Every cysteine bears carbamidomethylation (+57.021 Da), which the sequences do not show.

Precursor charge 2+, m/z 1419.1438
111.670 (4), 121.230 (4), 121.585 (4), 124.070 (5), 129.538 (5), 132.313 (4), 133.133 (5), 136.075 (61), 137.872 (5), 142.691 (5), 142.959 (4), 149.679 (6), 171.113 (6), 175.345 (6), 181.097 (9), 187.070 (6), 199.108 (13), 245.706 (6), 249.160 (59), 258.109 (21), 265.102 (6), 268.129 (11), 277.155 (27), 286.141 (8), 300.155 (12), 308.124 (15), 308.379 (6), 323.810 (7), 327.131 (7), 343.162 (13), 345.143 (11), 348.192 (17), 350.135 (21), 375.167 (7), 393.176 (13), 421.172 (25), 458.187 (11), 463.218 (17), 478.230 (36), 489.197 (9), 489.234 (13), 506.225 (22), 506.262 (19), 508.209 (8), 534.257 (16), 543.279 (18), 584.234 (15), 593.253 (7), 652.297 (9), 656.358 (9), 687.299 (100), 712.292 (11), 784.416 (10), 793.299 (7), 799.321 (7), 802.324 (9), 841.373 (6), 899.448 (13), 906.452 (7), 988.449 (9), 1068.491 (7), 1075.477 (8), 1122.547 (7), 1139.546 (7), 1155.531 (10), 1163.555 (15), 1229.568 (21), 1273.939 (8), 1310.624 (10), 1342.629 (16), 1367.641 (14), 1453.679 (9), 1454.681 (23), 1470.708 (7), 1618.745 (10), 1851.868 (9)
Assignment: YIADAYSGFTYDQLKDALDPTSGYY 99%
Calculated monoisotopic mass: 2836.2756 Da | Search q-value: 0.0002 | Precursor neutral mass: 2836.273 Da | Stretches of unproven order: Y1-I2, Y6-G8, T10-D12, Q13-L14, K15-L18, P20-T21, S22-G23
Peak annotations:
136.08	imm(Y)
249.16	a(2)
258.11	int(ADA)
268.13	int(PTS-H2O)
277.16	b(2)
286.14	int(PTS)
300.16	int(IAD)
308.12	int(YSG)
327.13	y(2)-H2O
343.16	int(PTSG)
345.14	y(2)
348.19	b(3)
350.14	int(DAY)
393.18	int(SGFT)
421.17	int(ADAY)
463.22	b(4)
489.20	y(4)
506.23	int(PTSGY)
506.26	a(5)
534.26	b(5)
687.30	y(6)
802.32	y(7)
841.37	b(8)
988.45	b(9)
1229.57	y(11)
1453.68	y(13)-NH3
1470.71	y(13)

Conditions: Organism of origin: Prevotella intermedia ATCC 25611 = DSM 20706. The proteins had been digested by trypsin. Which instrument? Orbitrap Fusion Lumos.